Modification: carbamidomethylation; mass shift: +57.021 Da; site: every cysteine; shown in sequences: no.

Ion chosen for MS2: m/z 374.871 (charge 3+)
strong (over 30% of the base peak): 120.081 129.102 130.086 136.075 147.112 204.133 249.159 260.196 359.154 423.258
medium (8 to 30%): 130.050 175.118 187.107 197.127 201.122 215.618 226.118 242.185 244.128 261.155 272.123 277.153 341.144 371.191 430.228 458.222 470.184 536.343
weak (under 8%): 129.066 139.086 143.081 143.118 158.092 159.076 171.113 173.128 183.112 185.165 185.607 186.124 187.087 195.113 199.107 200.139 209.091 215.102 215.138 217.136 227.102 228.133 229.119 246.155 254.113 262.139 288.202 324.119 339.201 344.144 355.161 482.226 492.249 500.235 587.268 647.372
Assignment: DKDVELYLK [0.99]
Chemical formula: C51H83N11O17
Theoretical neutral mass: 1121.5968 Da
Matched intensity: 68%
Cleavages seen: 7 of 8
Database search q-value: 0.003
Source protein: TBC1 domain family member 13 (Tbc1d13, Q8R3D1)
Protein's organism: Mus musculus
Order not fixed by the main ion series: D1-K2
Peaks accounted for:
129.102 → y1-H2O
130.086 → y1-NH3
136.075 → Y immonium
147.112 → y1
187.107 → int(DV-CO)
201.122 → int(VE-CO)
215.102 → int(DV)
226.118 → b2-H2O
227.102 → b2-NH3
229.119 → int(VE)
242.185 → y2-H2O
244.128 → b2
249.159 → int(LY-CO)
260.196 → y2
277.153 → int(LY)
341.144 → b3-H2O
344.144 → int(DVE)
359.154 → b3
423.258 → y3
430.228 → a4
458.222 → b4
536.343 → y4
587.268 → b5
647.372 → y5-H2O

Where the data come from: Derived from Mus musculus. Experimental condition: material: male germ cells; fraction: fraction 1. Digestion: trypsin. Acquisition details: instrument Q Exactive HF, fragmentation HCD.